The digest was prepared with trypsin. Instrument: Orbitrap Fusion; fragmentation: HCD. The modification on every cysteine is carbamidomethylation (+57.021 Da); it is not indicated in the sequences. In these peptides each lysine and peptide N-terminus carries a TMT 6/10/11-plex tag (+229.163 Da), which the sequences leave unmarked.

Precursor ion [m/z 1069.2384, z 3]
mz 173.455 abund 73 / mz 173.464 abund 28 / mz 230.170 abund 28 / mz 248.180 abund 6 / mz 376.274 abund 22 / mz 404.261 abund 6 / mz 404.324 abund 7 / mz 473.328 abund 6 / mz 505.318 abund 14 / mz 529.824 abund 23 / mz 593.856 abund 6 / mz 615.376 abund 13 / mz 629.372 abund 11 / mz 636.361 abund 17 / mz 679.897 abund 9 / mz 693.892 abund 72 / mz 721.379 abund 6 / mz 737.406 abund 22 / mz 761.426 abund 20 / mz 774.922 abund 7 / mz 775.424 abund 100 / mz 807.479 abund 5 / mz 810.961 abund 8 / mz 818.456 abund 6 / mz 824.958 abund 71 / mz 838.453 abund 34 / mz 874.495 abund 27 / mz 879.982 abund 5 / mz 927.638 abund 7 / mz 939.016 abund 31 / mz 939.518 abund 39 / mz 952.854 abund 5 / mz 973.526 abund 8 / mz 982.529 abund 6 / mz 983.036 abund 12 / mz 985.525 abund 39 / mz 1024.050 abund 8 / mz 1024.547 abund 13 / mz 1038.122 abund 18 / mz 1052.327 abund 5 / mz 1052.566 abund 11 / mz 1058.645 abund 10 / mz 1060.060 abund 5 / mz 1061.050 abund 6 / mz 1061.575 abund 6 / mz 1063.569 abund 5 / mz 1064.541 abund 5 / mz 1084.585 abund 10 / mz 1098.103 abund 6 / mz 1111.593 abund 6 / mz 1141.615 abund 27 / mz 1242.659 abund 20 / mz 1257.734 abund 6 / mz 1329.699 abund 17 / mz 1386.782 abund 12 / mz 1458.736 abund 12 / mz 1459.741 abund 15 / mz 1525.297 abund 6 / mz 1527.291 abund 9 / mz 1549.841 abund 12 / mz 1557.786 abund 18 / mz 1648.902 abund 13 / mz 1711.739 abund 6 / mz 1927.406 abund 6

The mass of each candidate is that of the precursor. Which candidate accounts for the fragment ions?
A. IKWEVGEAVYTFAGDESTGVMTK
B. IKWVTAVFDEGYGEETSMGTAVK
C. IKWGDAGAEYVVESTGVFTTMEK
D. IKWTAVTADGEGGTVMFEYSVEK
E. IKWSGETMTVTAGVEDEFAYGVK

Option C.

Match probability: 0.99
Interpreted peaks: 230.17 cleaved tag | 376.27 y1+ | 505.32 y2+ | 529.82 b5++ | 593.86 b7++ | 629.37 b8++ | 636.36 y3+ | 693.89 b9++ | 737.41 y4+ | 775.42 b10++ | 824.96 b11++ | 838.45 y5+ | 874.50 b12++ | 939.02 b13++ | 939.52 b13++ isotope | 973.53 b14-H2O++ | 982.53 b14++ | 983.04 b14++ isotope | 985.53 y6+ | 1024.05 b15-H2O++ | 1024.55 b15-NH3++ | 1052.57 b16-H2O++ | 1058.65 b5+ | 1061.58 b16++ | 1063.57 prec-NH3+++ | 1084.59 y7+ | 1141.62 y8+ | 1242.66 y9+ | 1257.73 b8+ | 1329.70 y10+ | 1386.78 b9+ | 1458.74 y11+ | 1459.74 y11+ isotope | 1549.84 b10+ | 1557.79 y12+ | 1648.90 b11+